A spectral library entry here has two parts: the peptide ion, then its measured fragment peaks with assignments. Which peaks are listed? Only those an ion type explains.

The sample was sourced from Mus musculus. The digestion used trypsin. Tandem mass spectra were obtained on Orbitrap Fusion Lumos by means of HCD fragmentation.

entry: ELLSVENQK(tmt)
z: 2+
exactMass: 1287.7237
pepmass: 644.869
data:
  - [159.113, 15, "SV-28 internal"]
  - [173.128, 5, "LS-28 internal"]
  - [183.113, 15, "LS-18 internal"]
  - [187.108, 8, "SV internal"]
  - [199.180, 4, "LL-28 internal"]
  - [201.123, 15, "LS internal"]
  - [215.139, 91, "a2"]
  - [225.123, 16, "b2-18"]
  - [226.082, 4, "EN-18 internal"]
  - [227.175, 3, "LL internal"]
  - [229.118, 6, "VE internal"]
  - [230.170, 40, "cleaved tag"]
  - [243.109, 3, "NQ internal"]
  - [243.134, 56, "b2"]
  - [244.092, 3, "EN internal"]
  - [298.140, 8, "SVE-18 internal"]
  - [316.150, 6, "SVE internal"]
  - [338.207, 9, "b3-18"]
  - [356.219, 5, "b3"]
  - [376.276, 59, "y1"]
  - [425.240, 15, "b4-18"]
  - [429.234, 2, "LSVE internal"]
  - [443.250, 4, "b4"]
  - [486.324, 3, "y2-18"]
  - [487.308, 12, "y2-17"]
  - [504.335, 35, "y2"]
  - [601.351, 10, "y3-17"]
  - [618.377, 70, "y3"]
  - [729.409, 20, "y4-18"]
  - [730.393, 17, "y4-17"]
  - [747.420, 100, "y4"]
  - [829.463, 4, "y5-17"]
  - [846.488, 35, "y5"]
  - [915.509, 5, "y6-18"]
  - [916.493, 11, "y6-17"]
  - [933.520, 74, "y6"]
  - [1029.580, 2, "y7-17"]
  - [1046.604, 14, "y7"]
Estimated probability: 99%

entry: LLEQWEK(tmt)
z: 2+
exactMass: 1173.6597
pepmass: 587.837
data:
  - [159.092, 16, "W immonium"]
  - [199.181, 57, "a2"]
  - [215.139, 6, "LE-28 internal"]
  - [227.175, 30, "b2"]
  - [230.170, 21, "cleaved tag"]
  - [240.098, 16, "EQ-18 internal"]
  - [243.134, 7, "LE internal"]
  - [258.109, 9, "EQ internal"]
  - [287.151, 3, "QW-28 internal"]
  - [298.119, 5, "WE-18 internal"]
  - [315.145, 1, "QW internal"]
  - [316.129, 2, "WE internal"]
  - [338.208, 2, "b3-18"]
  - [356.218, 6, "b3"]
  - [359.249, 1, "y1-17"]
  - [371.193, 4, "LEQ internal"]
  - [376.276, 70, "y1"]
  - [401.227, 15, "y4-18^2"]
  - [426.177, 3, "EQW-18 internal"]
  - [444.188, 2, "EQW internal"]
  - [484.277, 1, "b4"]
  - [487.308, 19, "y2-18"]
  - [505.319, 92, "y2"]
  - [673.386, 2, "y3-18"]
  - [674.371, 4, "y3-17"]
  - [691.398, 100, "y3"]
  - [801.445, 7, "y4-18"]
  - [802.429, 29, "y4-17"]
  - [819.456, 21, "y4"]
  - [930.487, 10, "y5-18"]
  - [931.474, 1, "y5-17"]
  - [948.498, 25, "y5"]
  - [1061.582, 2, "y6"]
Estimated probability: 99%

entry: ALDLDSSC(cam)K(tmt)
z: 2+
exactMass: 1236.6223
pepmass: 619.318
data:
  - [133.043, 3, "C(cam) immonium"]
  - [157.061, 2, "SS-18 internal"]
  - [157.134, 70, "a2"]
  - [175.071, 3, "SS internal"]
  - [185.056, 2, "DS-18 internal"]
  - [185.128, 43, "b2"]
  - [201.123, 39, "LD-28 internal"]
  - [203.066, 4, "DS internal"]
  - [229.118, 37, "LD internal"]
  - [230.170, 42, "cleaved tag"]
  - [300.156, 73, "b3"]
  - [316.150, 2, "LDS internal"]
  - [344.146, 10, "DLD internal"]
  - [346.684, 2, "y4-18^2"]
  - [355.689, 2, "y4^2"]
  - [376.276, 54, "y1"]
  - [457.230, 3, "LDLD internal"]
  - [536.307, 61, "y2"]
  - [605.326, 3, "y3-18"]
  - [623.338, 56, "y3"]
  - [692.360, 6, "y4-18"]
  - [710.370, 95, "y4"]
  - [807.387, 14, "y5-18"]
  - [825.397, 100, "y5"]
  - [938.481, 25, "y6"]
  - [1035.497, 6, "y7-18"]
  - [1053.507, 28, "y7"]
Estimated probability: 99%

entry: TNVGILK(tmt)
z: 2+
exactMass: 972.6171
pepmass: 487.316
data:
  - [143.118, 4, "GI-28 internal"]
  - [171.113, 2, "GI internal"]
  - [186.124, 5, "NV-28 internal"]
  - [188.103, 7, "a2"]
  - [198.087, 4, "b2-18"]
  - [199.071, 6, "b2-17"]
  - [214.119, 5, "NV internal"]
  - [216.098, 80, "b2"]
  - [230.170, 23, "cleaved tag"]
  - [270.181, 2, "VGI internal"]
  - [271.140, 2, "NVG internal"]
  - [297.156, 2, "b3-18"]
  - [298.140, 3, "b3-17"]
  - [315.166, 5, "b3"]
  - [354.177, 3, "b4-18"]
  - [355.161, 8, "b4-17"]
  - [359.249, 1, "y1-17"]
  - [372.188, 6, "b4"]
  - [376.276, 71, "y1"]
  - [471.349, 1, "y2-18"]
  - [489.360, 100, "y2"]
  - [602.444, 21, "y3"]
  - [641.455, 2, "y4-18"]
  - [659.465, 85, "y4"]
  - [758.533, 20, "y5"]
Estimated probability: 99%